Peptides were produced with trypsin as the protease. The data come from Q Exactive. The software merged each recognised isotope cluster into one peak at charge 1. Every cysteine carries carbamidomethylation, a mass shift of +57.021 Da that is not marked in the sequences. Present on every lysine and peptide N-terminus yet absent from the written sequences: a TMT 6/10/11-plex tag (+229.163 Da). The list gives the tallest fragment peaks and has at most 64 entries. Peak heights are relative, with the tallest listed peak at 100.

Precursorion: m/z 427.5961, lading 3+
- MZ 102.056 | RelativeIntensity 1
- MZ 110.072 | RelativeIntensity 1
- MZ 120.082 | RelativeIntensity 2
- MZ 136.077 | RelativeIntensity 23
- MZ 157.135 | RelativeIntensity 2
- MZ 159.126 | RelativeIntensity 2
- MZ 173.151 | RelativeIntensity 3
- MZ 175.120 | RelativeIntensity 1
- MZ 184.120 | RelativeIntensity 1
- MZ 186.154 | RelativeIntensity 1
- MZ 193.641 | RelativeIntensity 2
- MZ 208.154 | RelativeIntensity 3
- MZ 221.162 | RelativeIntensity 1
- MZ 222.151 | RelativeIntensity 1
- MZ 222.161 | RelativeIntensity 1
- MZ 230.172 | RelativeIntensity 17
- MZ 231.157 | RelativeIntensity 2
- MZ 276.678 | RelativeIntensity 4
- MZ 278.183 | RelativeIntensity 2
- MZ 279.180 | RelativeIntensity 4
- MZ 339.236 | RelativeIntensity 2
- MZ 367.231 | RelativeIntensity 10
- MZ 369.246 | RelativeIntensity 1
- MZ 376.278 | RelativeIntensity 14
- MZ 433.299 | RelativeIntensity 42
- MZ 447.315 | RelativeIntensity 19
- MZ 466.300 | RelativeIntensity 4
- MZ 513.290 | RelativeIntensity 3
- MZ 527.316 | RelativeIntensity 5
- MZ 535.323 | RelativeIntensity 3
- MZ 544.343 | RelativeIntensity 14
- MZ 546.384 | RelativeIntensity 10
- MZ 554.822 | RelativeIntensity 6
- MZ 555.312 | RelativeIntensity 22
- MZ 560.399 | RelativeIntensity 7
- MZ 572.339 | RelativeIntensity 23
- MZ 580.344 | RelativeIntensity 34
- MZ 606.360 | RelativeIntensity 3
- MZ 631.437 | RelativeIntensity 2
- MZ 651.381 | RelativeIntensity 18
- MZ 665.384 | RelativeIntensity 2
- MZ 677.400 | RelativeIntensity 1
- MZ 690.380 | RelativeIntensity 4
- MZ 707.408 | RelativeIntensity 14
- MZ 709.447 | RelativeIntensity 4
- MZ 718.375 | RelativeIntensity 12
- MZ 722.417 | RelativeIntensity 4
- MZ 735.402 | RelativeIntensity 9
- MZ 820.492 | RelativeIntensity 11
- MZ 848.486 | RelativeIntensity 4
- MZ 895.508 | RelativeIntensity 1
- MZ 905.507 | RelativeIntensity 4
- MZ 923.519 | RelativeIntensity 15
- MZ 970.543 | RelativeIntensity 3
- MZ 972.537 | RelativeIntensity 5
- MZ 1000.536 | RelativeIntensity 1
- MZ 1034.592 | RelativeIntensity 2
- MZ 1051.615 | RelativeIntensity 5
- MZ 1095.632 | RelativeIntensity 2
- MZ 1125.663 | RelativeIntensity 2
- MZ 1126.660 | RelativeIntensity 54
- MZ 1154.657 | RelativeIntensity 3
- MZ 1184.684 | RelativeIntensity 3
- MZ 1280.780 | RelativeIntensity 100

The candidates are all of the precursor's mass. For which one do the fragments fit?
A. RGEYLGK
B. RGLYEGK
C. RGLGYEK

Best fit: A

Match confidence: near certain, 99%
Peaks accounted for:
102.056,imm(E)
136.077,imm(Y)
193.641,b1++
222.151,b2++
230.172,cleaved tag
376.278,y1
433.299,y2
544.343,a3
546.384,y3
555.312,b3-NH3
572.339,b3
707.408,a4
709.447,y4
718.375,b4-NH3
735.402,b4
820.492,a5
848.486,b5
895.508,y6
905.507,b6
1280.780,p